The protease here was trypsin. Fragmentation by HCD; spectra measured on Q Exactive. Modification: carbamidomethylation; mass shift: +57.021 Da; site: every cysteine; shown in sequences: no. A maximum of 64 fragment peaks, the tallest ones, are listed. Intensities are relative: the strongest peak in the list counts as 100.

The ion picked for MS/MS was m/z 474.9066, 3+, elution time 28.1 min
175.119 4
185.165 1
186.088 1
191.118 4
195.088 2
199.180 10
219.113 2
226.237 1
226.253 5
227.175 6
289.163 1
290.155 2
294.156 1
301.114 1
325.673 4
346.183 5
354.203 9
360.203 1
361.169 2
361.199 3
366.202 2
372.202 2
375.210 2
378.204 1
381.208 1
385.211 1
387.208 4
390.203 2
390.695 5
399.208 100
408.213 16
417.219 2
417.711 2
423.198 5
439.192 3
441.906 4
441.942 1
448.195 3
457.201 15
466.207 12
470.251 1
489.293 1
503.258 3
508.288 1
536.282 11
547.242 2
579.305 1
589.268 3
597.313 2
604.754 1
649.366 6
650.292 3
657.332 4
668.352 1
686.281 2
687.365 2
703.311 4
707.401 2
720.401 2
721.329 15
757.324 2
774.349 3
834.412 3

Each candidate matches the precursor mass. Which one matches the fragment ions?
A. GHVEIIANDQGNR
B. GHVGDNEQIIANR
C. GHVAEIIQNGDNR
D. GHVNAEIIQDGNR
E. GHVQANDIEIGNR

A fits best. b and y ions that find a matching peak: 12 for A, 6 for B, 6 for C, 6 for D and 5 for E.

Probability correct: 99%
Peak assignments: 175.119 y(1), 195.088 b(2), 289.163 y(2), 294.156 b(3), 346.183 y(3), 423.198 b(4), 508.288 a(5), 536.282 b(5), 589.268 y(5), 649.366 b(6), 686.281 y(6)-NH3, 703.311 y(6), 720.401 b(7), 757.324 y(7)-NH3, 774.349 y(7)